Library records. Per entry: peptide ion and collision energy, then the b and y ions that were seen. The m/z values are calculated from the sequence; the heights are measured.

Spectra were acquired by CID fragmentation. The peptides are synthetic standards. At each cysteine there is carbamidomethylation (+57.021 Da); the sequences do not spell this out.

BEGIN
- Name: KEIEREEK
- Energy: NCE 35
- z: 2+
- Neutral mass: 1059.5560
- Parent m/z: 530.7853
n m/z I(rel) Annotation
1 258.145 30 b(2)
2 276.155 59 y(2)
3 328.690 6 b(5)^2
4 371.229 7 b(3)
5 393.211 11 b(6)^2
6 402.217 53 y(6)^2
7 405.198 12 y(3)
8 466.738 77 y(7)^2
9 561.299 12 y(4)
10 656.373 15 b(5)
11 690.342 24 y(5)
12 785.415 100 b(6)
13 803.426 42 y(6)
14 914.458 61 b(7)
15 932.468 61 y(7)
END

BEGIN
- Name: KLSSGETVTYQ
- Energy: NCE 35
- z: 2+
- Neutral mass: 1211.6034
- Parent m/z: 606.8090
n m/z I(rel) Annotation
1 237.140 3 b(5)^2
2 242.186 3 b(2)
3 310.140 34 y(2)
4 329.218 2 b(3)
5 352.185 1 b(7)^2
6 401.719 1 b(8)^2
7 411.187 43 y(3)
8 416.250 3 b(4)
9 452.243 2 b(9)^2
10 473.272 4 b(5)
11 510.256 10 y(4)
12 533.774 14 b(10)^2
13 602.314 1 b(6)
14 611.304 3 y(5)
15 703.362 10 b(7)
16 740.346 3 y(6)
17 797.368 3 y(7)
18 802.430 100 b(8)
19 884.400 4 y(8)
20 903.478 62 b(9)
21 971.432 7 y(9)
22 1066.542 97 b(10)
23 1084.516 1 y(10)
END

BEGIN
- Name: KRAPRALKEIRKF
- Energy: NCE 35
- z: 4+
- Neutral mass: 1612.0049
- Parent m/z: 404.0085
n m/z I(rel) Annotation
1 166.086 7 y(1)
2 178.624 1 b(3)^2
3 227.150 1 b(4)^2
4 231.475 1 y(5)^3
5 265.177 1 b(7)^3
6 274.173 1 y(6)^3
7 282.187 100 y(4)^2
8 285.203 3 b(2)
9 294.181 2 y(2)
10 305.201 5 b(5)^2
11 307.875 5 b(8)^3
12 311.868 1 y(7)^3
13 335.547 3 y(8)^3
14 340.719 2 b(6)^2
15 346.708 8 y(5)^2
16 350.889 15 b(9)^3
17 356.240 1 b(3)
18 388.584 15 b(10)^3
19 397.261 6 b(7)^2
20 410.756 1 y(6)^2
21 419.931 2 y(10)^3
22 440.618 17 b(11)^3
23 450.282 7 y(3)
24 453.293 13 b(4)
25 461.309 44 b(8)^2
26 467.298 1 y(7)^2
27 495.644 3 y(12)^3
28 502.816 4 y(8)^2
29 525.830 78 b(9)^2
30 563.366 11 y(4)
31 582.372 3 b(10)^2
32 609.394 1 b(5)
33 629.393 1 y(10)^2
34 660.423 1 b(11)^2
35 664.912 1 y(11)^2
36 692.409 4 y(5)
37 793.516 1 b(7)
38 820.504 1 y(6)
39 921.610 1 b(8)
40 933.588 1 y(7)
END

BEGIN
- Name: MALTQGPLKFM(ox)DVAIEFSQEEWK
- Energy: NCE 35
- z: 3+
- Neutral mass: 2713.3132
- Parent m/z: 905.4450
n m/z I(rel) Annotation
1 296.142 2 y(4)^2
2 316.169 4 b(3)
3 333.192 12 y(2)
4 360.172 1 y(5)^2
5 417.217 7 b(4)
6 462.235 14 y(3)
7 477.222 4 y(7)^2
8 541.743 3 y(8)^2
9 544.302 2 b(10)^2
10 545.275 4 b(5)
11 591.277 20 y(4)
12 598.285 11 y(9)^2
13 602.297 6 b(6)
14 633.804 9 y(10)^2
15 675.333 14 b(12)^2
16 683.338 10 y(11)^2
17 719.336 33 y(5)
18 724.867 26 b(13)^2
19 760.386 58 b(14)^2
20 806.368 67 y(6)
21 812.433 13 b(8)
22 816.928 67 b(15)^2
23 881.449 91 b(16)^2
24 940.528 22 b(9)
25 951.951 6 y(15)^2
26 953.436 100 y(7)
27 998.500 29 b(18)^2
28 1008.493 8 y(16)^2
29 1062.529 34 b(19)^2
30 1082.479 95 y(8)
31 1085.530 74 y(18)^2
32 1087.597 9 b(10)
33 1127.050 46 b(20)^2
34 1149.559 49 y(19)^2
35 1191.571 79 b(21)^2
36 1195.563 45 y(9)
37 1200.083 12 y(20)^2
38 1234.632 15 b(11)
39 1256.625 8 y(21)^2
40 1266.600 43 y(10)
41 1284.611 60 b(22)^2
42 1292.144 2 y(22)^2
43 1349.659 5 b(12)
44 1365.668 6 y(11)
45 1448.728 5 b(13)
46 1480.695 1 y(12)
47 1519.765 5 b(14)
48 1627.731 1 y(13)
49 1632.849 2 b(15)
50 1761.891 4 b(16)
END

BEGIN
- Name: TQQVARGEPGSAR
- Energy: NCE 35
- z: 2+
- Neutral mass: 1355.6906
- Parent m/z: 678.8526
n m/z I(rel) Annotation
1 230.114 3 b(2)
2 246.156 1 y(2)
3 308.656 1 y(6)^2
4 333.188 1 y(3)
5 337.167 1 y(7)^2
6 358.172 4 b(3)
7 390.210 1 y(4)
8 415.217 1 y(8)^2
9 450.736 2 y(9)^2
10 457.241 3 b(4)
11 484.251 1 b(9)^2
12 487.262 100 y(5)
13 500.270 2 y(10)^2
14 528.278 1 b(5)
15 556.278 1 b(11)^2
16 564.299 3 y(11)^2
17 616.305 2 y(6)
18 628.329 2 y(12)^2
19 673.326 13 y(7)
20 684.379 2 b(6)
21 741.400 3 b(7)
22 829.427 1 y(8)
23 870.443 93 b(8)
24 900.465 3 y(9)
25 967.496 1 b(9)
26 999.533 1 y(10)
27 1024.517 2 b(10)
28 1111.549 8 b(11)
29 1127.592 1 y(11)
30 1182.586 9 b(12)
END

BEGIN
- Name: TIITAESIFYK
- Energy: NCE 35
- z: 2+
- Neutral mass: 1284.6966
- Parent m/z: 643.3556
n m/z I(rel) Annotation
1 215.139 29 b(2)
2 310.176 10 y(2)
3 328.223 15 b(3)
4 329.184 2 y(5)^2
5 429.224 12 y(7)^2
6 429.271 12 b(4)
7 457.245 21 y(3)
8 479.748 1 y(8)^2
9 500.308 7 b(5)
10 536.290 46 y(9)^2
11 570.329 14 y(4)
12 592.832 3 y(10)^2
13 629.350 11 b(6)
14 657.361 17 y(5)
15 716.383 5 b(7)
16 786.403 39 y(6)
17 829.467 5 b(8)
18 857.440 34 y(7)
19 958.488 68 y(8)
20 976.535 6 b(9)
21 1071.572 100 y(9)
22 1139.598 8 b(10)
23 1184.656 1 y(10)
END

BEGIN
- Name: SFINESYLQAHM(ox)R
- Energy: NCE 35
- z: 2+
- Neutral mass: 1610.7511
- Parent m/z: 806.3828
n m/z I(rel) Annotation
1 235.108 8 b(2)
2 322.154 20 y(2)
3 348.192 6 b(3)
4 386.200 1 y(6)^2
5 459.213 44 y(3)
6 462.235 6 b(4)
7 511.248 5 y(8)^2
8 530.250 73 y(4)
9 575.769 10 y(9)^2
10 591.277 29 b(5)
11 632.791 52 y(10)^2
12 658.309 92 y(5)
13 678.309 16 b(6)
14 689.333 79 y(11)^2
15 719.327 8 b(12)^2
16 771.393 98 y(6)
17 841.373 16 b(7)
18 934.456 63 y(7)
19 954.457 20 b(8)
20 1021.488 100 y(8)
21 1082.515 18 b(9)
22 1150.531 35 y(9)
23 1153.552 25 b(10)
24 1264.574 46 y(10)
25 1290.611 38 b(11)
26 1377.658 6 y(11)
27 1437.647 15 b(12)
END

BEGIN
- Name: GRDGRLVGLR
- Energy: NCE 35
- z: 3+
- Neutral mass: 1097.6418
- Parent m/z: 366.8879
n m/z I(rel) Annotation
1 165.082 1 b(3)^2
2 173.116 1 y(3)^2
3 175.119 4 y(1)
4 193.593 1 b(4)^2
5 214.130 3 b(2)
6 222.650 1 y(4)^2
7 271.643 9 b(5)^2
8 279.192 1 y(5)^2
9 288.203 1 y(2)
10 328.185 3 b(6)^2
11 329.157 35 b(3)
12 345.224 10 y(3)
13 357.243 2 y(6)^2
14 377.720 2 b(7)^2
15 385.753 100 y(7)^2
16 386.178 100 b(4)
17 406.230 6 b(8)^2
18 443.267 14 y(8)^2
19 444.293 5 y(4)
20 462.772 7 b(9)^2
21 521.317 1 y(9)^2
22 557.377 5 y(5)
23 655.363 1 b(6)
24 713.478 1 y(6)
25 754.432 1 b(7)
26 770.500 1 y(7)
27 811.453 1 b(8)
28 885.526 1 y(8)
29 924.537 1 b(9)
END

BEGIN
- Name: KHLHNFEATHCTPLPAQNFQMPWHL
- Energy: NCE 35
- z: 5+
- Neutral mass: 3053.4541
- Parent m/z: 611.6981
n m/z I(rel) Annotation
1 190.126 1 b(3)^2
2 228.124 1 y(3)^2
3 266.161 1 b(2)
4 269.161 4 y(2)
5 276.650 15 y(4)^2
6 315.677 1 b(5)^2
7 326.503 2 b(8)^3
8 342.170 7 y(5)^2
9 360.186 2 b(9)^3
10 379.245 2 b(3)
11 389.211 2 b(6)^2
12 406.200 8 y(6)^2
13 453.733 3 b(7)^2
14 455.240 5 y(3)
15 459.216 2 b(11)^3
16 479.734 11 y(7)^2
17 489.251 5 b(8)^2
18 492.898 10 b(12)^3
19 516.304 7 b(4)
20 525.249 80 b(13)^3
21 536.755 8 y(8)^2
22 539.775 4 b(9)^2
23 552.293 82 y(4)
24 562.944 24 b(14)^3
25 595.295 22 b(15)^3
26 600.785 11 y(9)^2
27 618.974 25 b(16)^3
28 630.347 3 b(5)
29 636.303 2 y(10)^2
30 659.647 2 y(16)^3
31 661.660 46 b(17)^3
32 683.333 50 y(5)
33 688.320 4 b(11)^2
34 699.674 50 b(18)^3
35 738.844 14 b(12)^2
36 741.372 3 y(12)^2
37 748.697 30 b(19)^3
38 777.415 14 b(6)
39 789.898 5 y(13)^2
40 791.383 48 b(20)^3
41 811.392 63 y(6)
42 835.063 9 b(21)^3
43 840.422 1 y(14)^2
44 843.912 100 b(14)^2
45 867.414 3 b(22)^3
46 892.438 2 b(15)^2
47 892.746 2 y(22)^3
48 906.458 1 b(7)
49 920.437 1 y(15)^2
50 927.957 11 b(16)^2
51 930.441 1 y(23)^3
52 958.460 9 y(7)
53 976.127 1 y(24)^3
54 977.495 1 b(8)
55 991.986 4 b(17)^2
56 1039.490 1 y(17)^2
57 1049.008 2 b(18)^2
58 1072.503 5 y(8)
59 1078.543 1 b(9)
60 1122.542 1 b(19)^2
61 1186.571 1 b(20)^2
62 1200.562 1 y(9)
63 1338.615 1 y(22)^2
64 1476.680 1 b(12)
END

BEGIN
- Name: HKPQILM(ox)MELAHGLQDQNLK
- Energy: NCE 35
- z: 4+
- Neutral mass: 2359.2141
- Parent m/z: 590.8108
n m/z I(rel) Annotation
1 202.124 1 b(5)^3
2 239.818 2 b(6)^3
3 246.140 3 b(4)^2
4 260.197 4 y(2)
5 266.161 5 b(2)
6 302.682 9 b(5)^2
7 309.166 2 y(5)^2
8 332.510 6 b(8)^3
9 351.521 2 y(9)^3
10 359.224 14 b(6)^2
11 363.214 2 b(3)
12 373.196 7 y(6)^2
13 374.240 5 y(3)
14 375.200 5 y(10)^3
15 413.219 4 b(10)^3
16 429.738 5 y(7)^2
17 436.898 3 b(11)^3
18 455.909 5 y(12)^3
19 458.248 6 y(8)^2
20 482.585 22 b(12)^3
21 491.272 9 b(4)
22 498.262 13 b(8)^2
23 499.589 12 y(13)^3
24 501.592 11 b(13)^3
25 502.298 56 y(4)
26 526.778 32 y(9)^2
27 539.286 22 b(14)^3
28 548.601 34 y(14)^3
29 562.296 26 y(10)^2
30 562.783 26 b(9)^2
31 581.973 100 b(15)^3
32 586.296 1 y(15)^3
33 604.357 9 b(5)
34 617.325 13 y(5)
35 618.838 34 y(11)^2
36 620.315 21 b(16)^3
37 654.844 29 b(11)^2
38 666.676 6 y(17)^3
39 683.360 9 y(12)^2
40 699.027 16 y(18)^3
41 701.015 22 b(18)^3
42 717.441 9 b(6)
43 723.373 20 b(12)^2
44 741.726 15 y(19)^3
45 745.384 21 y(6)
46 748.880 61 y(13)^2
47 751.884 16 b(13)^2
48 808.426 11 b(14)^2
49 822.398 42 y(14)^2
50 858.468 9 y(7)
51 864.476 5 b(7)
52 872.455 5 b(15)^2
53 878.940 11 y(15)^2
54 915.489 30 y(8)
55 929.969 6 b(16)^2
56 935.482 8 y(16)^2
57 995.516 4 b(8)
58 999.511 2 y(17)^2
59 1051.020 4 b(18)^2
60 1052.548 7 y(9)
61 1123.585 2 y(10)
62 1124.559 1 b(9)
63 1237.643 1 b(10)
64 1308.680 2 b(11)
65 1496.753 1 y(13)
END

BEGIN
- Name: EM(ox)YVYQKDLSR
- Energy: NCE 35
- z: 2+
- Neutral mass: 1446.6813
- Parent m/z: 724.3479
n m/z I(rel) Annotation
1 262.151 5 y(2)
2 277.085 6 b(2)
3 373.711 1 y(6)^2
4 375.235 42 y(3)
5 440.149 8 b(3)
6 455.243 9 y(7)^2
7 490.262 31 y(4)
8 504.777 6 y(8)^2
9 537.234 1 b(8)^2
10 539.217 7 b(4)
11 586.309 32 y(9)^2
12 618.357 29 y(5)
13 659.827 51 y(10)^2
14 702.280 6 b(5)
15 746.416 32 y(6)
16 830.339 3 b(6)
17 909.479 100 y(7)
18 958.434 2 b(7)
19 1008.547 27 y(8)
20 1073.461 21 b(8)
21 1171.611 24 y(9)
22 1186.545 3 b(9)
23 1273.577 3 b(10)
24 1318.646 1 y(10)
END

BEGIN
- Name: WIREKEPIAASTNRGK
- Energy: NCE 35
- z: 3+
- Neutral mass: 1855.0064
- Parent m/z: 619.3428
n m/z I(rel) Annotation
1 204.134 1 y(2)
2 288.167 2 y(5)^2
3 293.161 1 b(4)^2
4 300.171 2 b(2)
5 331.683 3 y(6)^2
6 357.208 4 b(5)^2
7 360.235 2 y(3)
8 367.201 4 y(7)^2
9 402.720 8 y(8)^2
10 421.730 12 b(6)^2
11 456.272 9 b(3)
12 459.262 2 y(9)^2
13 470.256 15 b(7)^2
14 474.278 7 y(4)
15 507.788 33 y(10)^2
16 526.798 37 b(8)^2
17 562.317 38 b(9)^2
18 572.309 6 y(11)^2
19 575.326 24 y(5)
20 585.314 9 b(4)
21 597.835 27 b(10)^2
22 636.357 3 y(12)^2
23 641.351 12 b(11)^2
24 662.358 54 y(6)
25 700.878 4 y(13)^2
26 713.409 22 b(5)
27 733.395 71 y(7)
28 748.896 2 b(13)^2
29 778.929 4 y(14)^2
30 804.432 100 y(8)
31 826.947 12 b(14)^2
32 835.471 4 y(15)^2
33 842.452 50 b(6)
34 855.458 17 b(15)^2
35 917.516 7 y(9)
36 939.505 2 b(7)
37 1014.569 6 y(10)
38 1052.589 5 b(8)
39 1123.626 1 b(9)
40 1143.612 1 y(11)
41 1194.663 1 b(10)
42 1496.786 1 b(13)
END

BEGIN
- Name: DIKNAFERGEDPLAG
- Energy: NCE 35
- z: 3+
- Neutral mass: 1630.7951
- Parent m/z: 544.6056
n m/z I(rel) Annotation
1 179.110 1 b(3)^2
2 229.118 2 b(2)
3 236.132 1 b(4)^2
4 260.160 1 y(3)
5 271.650 1 b(5)^2
6 345.184 1 b(6)^2
7 357.213 3 y(4)
8 407.706 1 y(8)^2
9 471.256 1 b(4)
10 472.228 2 y(9)^2
11 472.240 2 y(5)
12 580.788 3 b(10)^2
13 581.280 3 y(11)^2
14 601.283 1 y(6)
15 638.302 18 y(12)^2
16 658.304 1 y(7)
17 686.828 19 b(12)^2
18 689.362 1 b(6)
19 702.349 2 y(13)^2
20 743.370 100 b(13)^2
21 778.889 12 b(14)^2
22 814.405 1 y(8)
23 818.404 1 b(7)
24 943.448 1 y(9)
25 974.505 1 b(8)
26 1031.527 1 b(9)
27 1090.516 1 y(10)
28 1160.569 1 b(10)
29 1161.553 1 y(11)
30 1275.596 1 y(12)
END